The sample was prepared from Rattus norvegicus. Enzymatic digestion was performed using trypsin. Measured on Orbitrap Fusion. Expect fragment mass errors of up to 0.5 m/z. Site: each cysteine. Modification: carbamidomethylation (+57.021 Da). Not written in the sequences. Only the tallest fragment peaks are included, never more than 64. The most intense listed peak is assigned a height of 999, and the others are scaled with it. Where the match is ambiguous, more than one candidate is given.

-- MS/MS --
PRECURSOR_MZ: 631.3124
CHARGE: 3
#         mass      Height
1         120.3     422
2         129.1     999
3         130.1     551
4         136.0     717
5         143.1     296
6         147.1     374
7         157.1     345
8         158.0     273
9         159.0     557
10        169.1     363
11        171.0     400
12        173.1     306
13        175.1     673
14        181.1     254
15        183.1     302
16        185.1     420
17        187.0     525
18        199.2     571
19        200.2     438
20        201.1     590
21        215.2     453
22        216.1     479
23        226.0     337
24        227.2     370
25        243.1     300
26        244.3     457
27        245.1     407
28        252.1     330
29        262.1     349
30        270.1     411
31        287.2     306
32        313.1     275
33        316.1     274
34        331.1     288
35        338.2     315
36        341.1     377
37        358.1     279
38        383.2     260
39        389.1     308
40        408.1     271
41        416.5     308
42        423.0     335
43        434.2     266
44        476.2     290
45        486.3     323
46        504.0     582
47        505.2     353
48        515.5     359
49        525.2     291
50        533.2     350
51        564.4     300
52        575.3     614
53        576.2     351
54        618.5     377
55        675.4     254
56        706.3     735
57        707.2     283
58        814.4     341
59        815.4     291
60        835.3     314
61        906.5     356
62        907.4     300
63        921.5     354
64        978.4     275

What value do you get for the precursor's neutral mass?
In daltons, 1890.915, from (m/z − 1.00728) × 3.

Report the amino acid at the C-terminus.
Arginine, symbol R.

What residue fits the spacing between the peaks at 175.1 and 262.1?
The gap equals 87.0 and corresponds to serine (S), which has a residue mass of 87.0.

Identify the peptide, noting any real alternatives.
{"VSGAAFPSPTAAEMAEISR": "high, 99%"}

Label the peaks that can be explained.
157.1 y1-H2O; 169.1 b2-H2O; 175.1 y1; 187.0 b2; 216.1 a3; 262.1 y2; 408.1 b9 2+; 533.2 b6; 575.3 y5; 706.3 y6; 707.2 y6 M+1; 814.4 b9; 835.3 y7; 906.5 y8